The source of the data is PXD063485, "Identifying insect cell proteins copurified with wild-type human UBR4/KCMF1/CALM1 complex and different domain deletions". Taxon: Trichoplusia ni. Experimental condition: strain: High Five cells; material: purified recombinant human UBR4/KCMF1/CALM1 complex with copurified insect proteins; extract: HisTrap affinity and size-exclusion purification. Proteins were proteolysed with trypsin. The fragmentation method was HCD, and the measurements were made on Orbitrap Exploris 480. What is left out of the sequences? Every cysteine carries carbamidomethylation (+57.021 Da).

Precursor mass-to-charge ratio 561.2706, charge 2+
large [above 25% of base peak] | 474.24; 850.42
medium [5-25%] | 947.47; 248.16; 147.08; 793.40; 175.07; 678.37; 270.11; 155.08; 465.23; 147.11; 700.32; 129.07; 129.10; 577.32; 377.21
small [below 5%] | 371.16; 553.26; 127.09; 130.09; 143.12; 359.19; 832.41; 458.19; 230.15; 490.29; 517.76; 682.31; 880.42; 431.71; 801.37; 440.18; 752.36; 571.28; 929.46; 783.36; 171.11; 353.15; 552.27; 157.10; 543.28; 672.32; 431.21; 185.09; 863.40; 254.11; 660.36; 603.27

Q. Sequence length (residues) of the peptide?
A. Residue count: 11.

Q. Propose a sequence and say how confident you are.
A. SSPGDTSIETK (99%)

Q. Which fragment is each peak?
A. {"474.24": "y9++", "850.42": "y8+", "947.47": "y9+", "248.16": "y2+", "147.08": "a2+", "793.40": "y7+", "175.07": "b2+", "678.37": "y6+", "270.11": "internal PGD", "155.08": "internal PG", "465.23": "y9-H2O++", "147.11": "y1+", "129.10": "y1-H2O+", "577.32": "y5+", "377.21": "y3+", "371.16": "internal PGDT", "127.09": "internal PG-CO", "130.09": "y1-NH3+", "359.19": "y3-H2O+", "832.41": "y8-H2O+", "458.19": "internal PGDTS", "230.15": "y2-H2O+", "490.29": "y4+", "517.76": "y10++", "571.28": "internal PGDTSI", "929.46": "y9-H2O+", "552.27": "prec-H2O++", "157.10": "internal SP-CO", "431.21": "internal TSIE", "185.09": "internal SP", "254.11": "b3-H2O+", "660.36": "y6-H2O+"}

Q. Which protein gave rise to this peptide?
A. Protein PRRC2C-like (LOC113493000, A0A7E5VE28), residues 1435 to 1445.

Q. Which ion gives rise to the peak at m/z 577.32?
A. Assignment for m/z 577.32: y5+, i.e. the last 5 residues (SIETK), charge 1+.

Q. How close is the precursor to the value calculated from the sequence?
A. The error is +1.6 ppm relative to the theoretical m/z of 561.2697.

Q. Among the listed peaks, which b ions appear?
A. b2.